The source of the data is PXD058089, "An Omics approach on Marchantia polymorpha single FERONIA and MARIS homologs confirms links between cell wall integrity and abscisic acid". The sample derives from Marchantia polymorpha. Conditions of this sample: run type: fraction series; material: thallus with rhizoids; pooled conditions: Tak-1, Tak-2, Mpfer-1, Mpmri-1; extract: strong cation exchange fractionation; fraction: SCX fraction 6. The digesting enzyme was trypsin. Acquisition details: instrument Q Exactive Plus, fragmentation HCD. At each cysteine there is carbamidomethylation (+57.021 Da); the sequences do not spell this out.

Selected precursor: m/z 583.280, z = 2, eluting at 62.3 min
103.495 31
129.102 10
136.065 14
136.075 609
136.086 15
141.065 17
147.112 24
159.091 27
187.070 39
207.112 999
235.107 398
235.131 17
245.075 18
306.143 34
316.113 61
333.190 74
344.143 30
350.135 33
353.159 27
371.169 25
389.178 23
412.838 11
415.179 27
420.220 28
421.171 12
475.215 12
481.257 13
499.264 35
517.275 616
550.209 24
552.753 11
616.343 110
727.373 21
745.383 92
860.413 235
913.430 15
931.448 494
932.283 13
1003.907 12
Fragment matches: 147.112 y1, 333.190 y2, 420.220 y3, 517.275 y4, 616.343 y5, 745.383 y6, 860.413 y7, 931.448 y8, 235.107 b2, 306.143 b3, 421.171 b4, 550.209 b5, 129.102 y1-H2O, 499.264 y4-H2O, 727.373 y6-H2O, 913.430 y8-H2O, 207.112 a2, 187.070 int. AD, 245.075 int. DE, 316.113 int. ADE, 344.143 int. DEV, 350.135 int. YAD, 353.159 int. PSW-H2O, 371.169 int. PSW, 415.179 int. ADEV, 136.075 immonium Y, 159.091 immonium W
Call: AYADEVPSWK
Confidence in the match: 99%
Modified residues: none
Theoretical neutral mass: 1164.5451 Da
Bond coverage: 8 of 9
Observed mass: 1164.545 Da
Order not shown by the fragments: A1-Y2